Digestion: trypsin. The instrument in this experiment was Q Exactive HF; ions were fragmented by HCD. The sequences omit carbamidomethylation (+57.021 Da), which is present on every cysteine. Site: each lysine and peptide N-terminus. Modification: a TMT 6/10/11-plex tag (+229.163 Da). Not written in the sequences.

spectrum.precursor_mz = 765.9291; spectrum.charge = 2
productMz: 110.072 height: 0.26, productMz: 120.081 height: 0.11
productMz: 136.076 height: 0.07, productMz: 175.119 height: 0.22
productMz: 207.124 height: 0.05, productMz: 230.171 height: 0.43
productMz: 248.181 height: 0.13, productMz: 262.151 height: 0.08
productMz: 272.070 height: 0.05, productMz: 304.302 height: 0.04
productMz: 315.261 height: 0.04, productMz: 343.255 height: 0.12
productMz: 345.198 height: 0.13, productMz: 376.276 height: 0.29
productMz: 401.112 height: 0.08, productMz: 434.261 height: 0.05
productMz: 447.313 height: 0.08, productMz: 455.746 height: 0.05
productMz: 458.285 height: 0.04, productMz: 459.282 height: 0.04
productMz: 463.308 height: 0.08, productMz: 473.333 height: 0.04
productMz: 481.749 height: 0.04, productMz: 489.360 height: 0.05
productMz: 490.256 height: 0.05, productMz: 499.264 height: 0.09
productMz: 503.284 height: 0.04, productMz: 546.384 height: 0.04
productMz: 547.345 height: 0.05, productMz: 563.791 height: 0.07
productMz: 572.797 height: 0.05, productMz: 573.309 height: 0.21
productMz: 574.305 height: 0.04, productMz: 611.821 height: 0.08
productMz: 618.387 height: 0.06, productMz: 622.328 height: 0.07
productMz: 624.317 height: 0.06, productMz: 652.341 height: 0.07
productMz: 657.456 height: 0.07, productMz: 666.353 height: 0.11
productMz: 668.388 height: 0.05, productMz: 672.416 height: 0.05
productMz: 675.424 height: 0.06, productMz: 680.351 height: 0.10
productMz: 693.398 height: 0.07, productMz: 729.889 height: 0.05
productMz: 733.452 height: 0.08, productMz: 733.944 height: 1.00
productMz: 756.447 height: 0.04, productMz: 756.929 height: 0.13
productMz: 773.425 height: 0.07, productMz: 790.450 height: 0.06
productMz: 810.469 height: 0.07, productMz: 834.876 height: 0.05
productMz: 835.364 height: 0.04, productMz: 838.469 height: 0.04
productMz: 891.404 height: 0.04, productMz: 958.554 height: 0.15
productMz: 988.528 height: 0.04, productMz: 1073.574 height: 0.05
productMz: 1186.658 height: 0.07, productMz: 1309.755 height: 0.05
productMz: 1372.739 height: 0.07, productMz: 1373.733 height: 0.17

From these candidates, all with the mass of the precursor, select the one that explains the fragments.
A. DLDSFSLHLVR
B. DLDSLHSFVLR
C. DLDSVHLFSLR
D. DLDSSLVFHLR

Candidate B.

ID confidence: near certain
Annotated peaks: 110.07 [Imm-H] | 120.08 [Imm-F] | 175.12 [y1] | 230.17 [whole tag] | 345.20 [b1] | 455.75 [b6++] | 458.29 [b2] | 490.26 [b7-H2O++] | 499.26 [b7++] | 563.79 [b8-H2O++] | 572.80 [b8++] | 573.31 [b3] | 622.33 [b9++] | 756.93 [precursor-H2O++] | 773.43 [b5] | 958.55 [y8] | 1073.57 [y9] | 1186.66 [y10]